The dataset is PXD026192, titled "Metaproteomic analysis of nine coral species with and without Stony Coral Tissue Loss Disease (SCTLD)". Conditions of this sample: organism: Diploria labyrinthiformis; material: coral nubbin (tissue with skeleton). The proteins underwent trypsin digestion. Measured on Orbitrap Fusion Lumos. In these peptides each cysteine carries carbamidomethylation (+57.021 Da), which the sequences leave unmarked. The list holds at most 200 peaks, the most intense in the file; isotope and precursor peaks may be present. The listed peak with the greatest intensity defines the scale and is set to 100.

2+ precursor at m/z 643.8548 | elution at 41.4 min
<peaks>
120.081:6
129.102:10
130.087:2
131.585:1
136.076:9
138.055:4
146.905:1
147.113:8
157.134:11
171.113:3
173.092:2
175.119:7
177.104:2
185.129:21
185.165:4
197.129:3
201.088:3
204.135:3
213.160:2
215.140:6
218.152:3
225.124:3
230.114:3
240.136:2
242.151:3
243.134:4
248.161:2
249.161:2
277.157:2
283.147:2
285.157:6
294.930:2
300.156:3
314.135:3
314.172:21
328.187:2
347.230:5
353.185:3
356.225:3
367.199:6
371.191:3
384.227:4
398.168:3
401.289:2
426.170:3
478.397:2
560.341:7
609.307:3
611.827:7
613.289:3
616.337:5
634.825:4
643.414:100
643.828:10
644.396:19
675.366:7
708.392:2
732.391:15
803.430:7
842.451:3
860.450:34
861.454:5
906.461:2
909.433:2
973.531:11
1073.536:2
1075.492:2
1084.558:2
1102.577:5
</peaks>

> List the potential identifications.
LAELGAGN(+0.98)GGVVTK
Confidence: 0.99
Alternative assignments: none close

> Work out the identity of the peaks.
129.102 = y1-18 | 130.087 = y1-17 | 147.113 = y1 | 157.134 = a2 | 171.113 = internal LG | 173.092 = internal AE-28 | 185.129 = b2 | 201.088 = internal AE | 215.140 = internal EL-28 | 225.124 = internal EL-18 | 242.151 = internal LGA | 243.134 = internal EL | 248.161 = y2 | 300.156 = internal ELG | 314.172 = b3 | 347.230 = y3 | 371.191 = internal AELG | 560.341 = y6 | 675.366 = y7 | 732.391 = y8 | 803.430 = y9 | 860.450 = y10 | 861.454 = y10 isotope | 973.531 = y11 | 1084.558 = y12-18 | 1102.577 = y12

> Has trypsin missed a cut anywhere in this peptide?
No site was missed.